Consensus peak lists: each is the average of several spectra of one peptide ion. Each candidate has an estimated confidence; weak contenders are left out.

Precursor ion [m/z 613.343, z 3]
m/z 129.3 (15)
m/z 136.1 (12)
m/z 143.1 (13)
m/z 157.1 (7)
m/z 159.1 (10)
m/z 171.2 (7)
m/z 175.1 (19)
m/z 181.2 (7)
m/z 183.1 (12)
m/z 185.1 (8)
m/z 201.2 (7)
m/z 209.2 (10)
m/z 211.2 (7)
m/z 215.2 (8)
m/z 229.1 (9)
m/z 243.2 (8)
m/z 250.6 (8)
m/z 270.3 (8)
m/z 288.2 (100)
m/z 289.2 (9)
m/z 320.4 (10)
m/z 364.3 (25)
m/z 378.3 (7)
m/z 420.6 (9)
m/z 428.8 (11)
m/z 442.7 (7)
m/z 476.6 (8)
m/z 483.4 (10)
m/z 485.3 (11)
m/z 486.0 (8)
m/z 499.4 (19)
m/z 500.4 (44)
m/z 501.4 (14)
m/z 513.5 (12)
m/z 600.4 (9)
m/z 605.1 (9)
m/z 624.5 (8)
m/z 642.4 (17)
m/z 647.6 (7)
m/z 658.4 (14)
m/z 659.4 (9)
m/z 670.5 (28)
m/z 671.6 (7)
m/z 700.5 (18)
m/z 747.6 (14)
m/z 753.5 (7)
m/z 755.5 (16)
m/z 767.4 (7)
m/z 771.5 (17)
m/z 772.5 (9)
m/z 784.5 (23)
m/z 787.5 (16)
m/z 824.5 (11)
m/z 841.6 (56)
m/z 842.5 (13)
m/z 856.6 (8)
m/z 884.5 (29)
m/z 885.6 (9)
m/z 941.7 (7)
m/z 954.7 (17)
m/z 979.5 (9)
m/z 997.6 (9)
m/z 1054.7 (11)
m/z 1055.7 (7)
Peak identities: y2 288.2, y8 or y15++ 841.6, y4 500.4, b7 884.5, y6 670.5, y7 784.5, y1 175.1, b8++ 499.4, b5 642.4, y9 954.7, b6 755.5, a1 129.3, y4 isotope 501.4, b4 513.5, b9 1054.7, y4-NH3 483.4, b8 997.6, b7 isotope 885.6, a7 856.6, b2 270.3, b5-H2O 624.5, y1-H2O 157.1, b9 isotope 1055.7, b6++ 378.3, y6 isotope 671.6
Proposed sequence: RIKDEIELGNGLPDIR
Reliability: 0.99
Lower-ranked matches: none in contention
Modified residues: none
Share of listed intensity explained: 56%
Residues whose order the peaks leave open: R1-I2, K3-D4, G11-L12, P13-D14

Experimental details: Sample origin: Zea mays. Fragmented by HCD. Expect fragment mass errors of up to 0.5 m/z.